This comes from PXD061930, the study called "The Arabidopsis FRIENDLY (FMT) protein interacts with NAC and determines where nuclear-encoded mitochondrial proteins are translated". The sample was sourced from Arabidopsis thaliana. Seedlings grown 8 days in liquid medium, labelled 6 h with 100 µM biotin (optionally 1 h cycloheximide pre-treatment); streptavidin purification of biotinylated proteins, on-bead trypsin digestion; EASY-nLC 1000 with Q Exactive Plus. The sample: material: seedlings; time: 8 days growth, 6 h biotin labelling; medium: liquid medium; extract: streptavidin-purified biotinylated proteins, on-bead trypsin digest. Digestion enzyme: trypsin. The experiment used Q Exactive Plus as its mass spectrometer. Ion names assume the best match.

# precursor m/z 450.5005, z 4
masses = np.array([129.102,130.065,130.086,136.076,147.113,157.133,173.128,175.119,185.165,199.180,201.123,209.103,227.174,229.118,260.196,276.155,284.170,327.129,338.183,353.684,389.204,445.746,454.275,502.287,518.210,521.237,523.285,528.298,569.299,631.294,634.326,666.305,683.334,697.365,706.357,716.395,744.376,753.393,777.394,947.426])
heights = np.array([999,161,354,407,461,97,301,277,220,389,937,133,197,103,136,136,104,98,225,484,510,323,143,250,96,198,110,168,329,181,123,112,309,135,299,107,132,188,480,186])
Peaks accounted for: y1-H2O = 129.102 | y1-NH3 = 130.086 | y1 = 147.113 | internal LL-CO = 199.180 | a2 = 201.123 | internal AH = 209.103 | internal LL = 227.174 | b2 = 229.118 | y2 = 260.196 | internal PDN = 327.129 | y6²⁺ = 353.684 | y7²⁺ = 389.204 | y8²⁺ = 445.746 | y4 = 454.275 | y9²⁺ = 502.287 | b6-NH3 = 666.305 | b6 = 683.334 | y6 = 706.357 | y7 = 777.394
Sequence: DLKPDNLLIAHDGHIK
How sure: secure, 99%
Modifications: none; Formula: C80H131N23O24; Precursor error: -0.5 ppm; Cleavages seen: 9 of 15; Precursor neutral mass: 1797.973 Da; Residues whose order the peaks leave open: D1-L2, K3-N6, H11-D12, G13-H14